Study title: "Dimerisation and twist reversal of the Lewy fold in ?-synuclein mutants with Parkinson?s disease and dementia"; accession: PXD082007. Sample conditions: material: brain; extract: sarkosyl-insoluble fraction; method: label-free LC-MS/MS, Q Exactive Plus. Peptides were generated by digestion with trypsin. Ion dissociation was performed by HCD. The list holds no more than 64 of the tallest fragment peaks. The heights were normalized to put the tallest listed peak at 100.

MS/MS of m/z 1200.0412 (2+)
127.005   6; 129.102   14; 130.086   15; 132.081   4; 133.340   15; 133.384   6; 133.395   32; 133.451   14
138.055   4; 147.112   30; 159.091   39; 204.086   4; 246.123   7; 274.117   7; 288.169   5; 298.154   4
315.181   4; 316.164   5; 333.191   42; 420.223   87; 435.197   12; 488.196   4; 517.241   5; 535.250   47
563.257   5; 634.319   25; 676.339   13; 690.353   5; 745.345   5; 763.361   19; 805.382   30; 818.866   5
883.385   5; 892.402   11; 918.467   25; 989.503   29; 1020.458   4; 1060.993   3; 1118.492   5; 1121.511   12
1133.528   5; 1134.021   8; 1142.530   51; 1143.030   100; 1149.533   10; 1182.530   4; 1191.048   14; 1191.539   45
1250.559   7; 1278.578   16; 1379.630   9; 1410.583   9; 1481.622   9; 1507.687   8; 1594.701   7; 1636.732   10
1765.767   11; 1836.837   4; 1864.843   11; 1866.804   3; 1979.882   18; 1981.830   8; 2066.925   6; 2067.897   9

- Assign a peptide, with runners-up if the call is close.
  DYRQLELAC[Carbamidomethyl]ETQEEVDSWK
Estimated probability: 0.99

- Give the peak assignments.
  y1-H2O (129.102), y1-NH3 (130.086), y1 (147.112), imm. W (159.091), int(SW-CO) (246.123), int(SW) (274.117), y2-H2O (315.181), y2-NH3 (316.164), y2 (333.191), y3 (420.223), b3 (435.197), int(ETQE) (488.196), y4-H2O (517.241), y4 (535.250), b4 (563.257), y5 (634.319), b5 (676.339), y6-H2O (745.345), y6 (763.361), b6 (805.382), b13^2 (818.866), b14^2 (883.385), y7 (892.402), b7 (918.467), b8 (989.503), y8 (1020.458), y17^2 (1060.993), y9 (1121.511), y18-H2O^2 (1133.528), y18-NH3^2 (1134.021), y18^2 (1142.530), y18^2 iso1 (1143.030), b9 (1149.533), precursor-H2O^2 (1191.048), precursor-NH3^2 (1191.539), y10 (1250.559), b10 (1278.578), b11 (1379.630), y11 (1410.583), y12 (1481.622), b12 (1507.687), y13 (1594.701), b13 (1636.732), b14 (1765.767), y15 (1836.837), b15 (1864.843)

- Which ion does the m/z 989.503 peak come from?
  Peak at m/z 989.503, assigned b8: the first 8 residues (DYRQLELA), charge 1+.

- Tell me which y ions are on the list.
  y1, y2, y3, y4, y5, y6, y7, y8, y9, y10, y11, y12, y13, y15, y17 and y18.